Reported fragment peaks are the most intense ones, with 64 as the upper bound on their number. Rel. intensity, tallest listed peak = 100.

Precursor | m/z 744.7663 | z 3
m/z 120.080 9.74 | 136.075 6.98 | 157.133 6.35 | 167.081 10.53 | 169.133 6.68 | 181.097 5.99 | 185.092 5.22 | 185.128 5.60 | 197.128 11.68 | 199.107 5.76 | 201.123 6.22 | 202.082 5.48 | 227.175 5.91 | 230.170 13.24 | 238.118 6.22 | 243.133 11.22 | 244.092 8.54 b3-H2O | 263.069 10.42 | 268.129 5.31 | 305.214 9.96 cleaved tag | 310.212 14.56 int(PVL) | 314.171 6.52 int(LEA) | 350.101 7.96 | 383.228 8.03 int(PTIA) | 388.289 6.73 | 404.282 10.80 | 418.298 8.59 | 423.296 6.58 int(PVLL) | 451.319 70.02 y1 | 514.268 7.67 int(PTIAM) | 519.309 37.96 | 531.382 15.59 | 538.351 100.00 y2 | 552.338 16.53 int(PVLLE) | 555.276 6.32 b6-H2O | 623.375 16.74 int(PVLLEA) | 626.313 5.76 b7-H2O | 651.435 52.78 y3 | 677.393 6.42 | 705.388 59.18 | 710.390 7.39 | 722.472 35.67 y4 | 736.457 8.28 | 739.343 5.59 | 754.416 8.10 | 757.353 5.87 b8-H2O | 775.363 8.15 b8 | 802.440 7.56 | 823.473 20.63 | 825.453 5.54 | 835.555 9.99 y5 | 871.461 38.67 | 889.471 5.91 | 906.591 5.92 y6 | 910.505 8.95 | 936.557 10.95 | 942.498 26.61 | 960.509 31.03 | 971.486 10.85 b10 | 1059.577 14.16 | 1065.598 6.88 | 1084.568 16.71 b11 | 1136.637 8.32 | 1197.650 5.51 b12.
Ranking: {"SSSPTIAMPVLLEALALSK(+304.21)": 0.99}
Mods: a TMTpro tag on K19
Elemental formula: C94[13C]7H175N21[15N]2O30S
Theoretical neutral mass: 2231.2771 Da
Precursor error: -0.0 ppm
Share of listed intensity explained: 46%
Backbone bonds with an ion: 10 of 18
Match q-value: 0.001
Protein: Anaphase-promoting complex subunit 5 (Anapc5, Q8BTZ4)
Neutral mass: 2231.277 Da
Stretches of unproven order: S1-M8, P9-V10

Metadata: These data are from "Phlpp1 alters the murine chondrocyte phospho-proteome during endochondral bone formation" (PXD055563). The sample is from Mus musculus. The sample: material: chondrocytes; extract: total protein (unenriched); fraction: 04. The protease used was trypsin. Data were collected on Orbitrap Fusion Lumos.